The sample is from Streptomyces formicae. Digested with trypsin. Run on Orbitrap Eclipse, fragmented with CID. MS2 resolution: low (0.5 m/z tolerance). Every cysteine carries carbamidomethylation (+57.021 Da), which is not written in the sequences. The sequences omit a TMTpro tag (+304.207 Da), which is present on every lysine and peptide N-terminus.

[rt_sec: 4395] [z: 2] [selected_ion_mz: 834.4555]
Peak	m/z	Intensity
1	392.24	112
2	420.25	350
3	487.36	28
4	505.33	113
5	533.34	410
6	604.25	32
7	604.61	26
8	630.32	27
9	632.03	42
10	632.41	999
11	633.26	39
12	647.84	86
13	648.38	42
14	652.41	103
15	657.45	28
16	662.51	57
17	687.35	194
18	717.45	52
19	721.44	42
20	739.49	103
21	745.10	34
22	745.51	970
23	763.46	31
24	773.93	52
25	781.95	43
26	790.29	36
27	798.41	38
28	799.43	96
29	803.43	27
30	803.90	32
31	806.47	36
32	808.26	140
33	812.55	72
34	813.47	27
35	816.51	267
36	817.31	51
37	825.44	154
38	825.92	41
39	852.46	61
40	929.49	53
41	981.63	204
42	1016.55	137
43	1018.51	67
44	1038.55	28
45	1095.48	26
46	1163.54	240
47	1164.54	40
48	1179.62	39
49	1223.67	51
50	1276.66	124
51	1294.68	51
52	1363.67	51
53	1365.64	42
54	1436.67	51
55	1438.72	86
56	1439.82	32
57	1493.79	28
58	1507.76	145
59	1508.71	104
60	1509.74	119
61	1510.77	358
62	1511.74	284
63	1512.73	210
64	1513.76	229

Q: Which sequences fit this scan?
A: SIFSLEGGQAAAGR
Confidence: 99%

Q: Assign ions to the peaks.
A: y9 (816.51) | y12 (1163.54) | b6 (981.63) | y8 (687.35) | prec-H2O^2+ (825.44) | y11 (1016.55) | y13 (1276.66) | b2 (505.33) | b1 (392.24) | b3 (652.41) | b4 (739.49) | y9-NH3 (799.43) | b5 (852.46) | y10 (929.49) | b12 (1436.67) | b10 (1294.68) | b9 (1223.67) | y9 13C (817.31) | b4-H2O (721.44) | b11 (1365.64) | y12 13C (1164.54) | y9-H2O (798.41) | b13 (1493.79) | b2-H2O (487.36) | b7 (1038.55) | y7 (630.32) | b8 (1095.48)

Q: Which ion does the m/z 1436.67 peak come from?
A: The peak at m/z 1436.67 is the ion b12, which here means the first 12 residues (SIFSLEGGQAAA), charge 1+.

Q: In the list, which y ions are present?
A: y7, y8, y9, y10, y11, y12 and y13.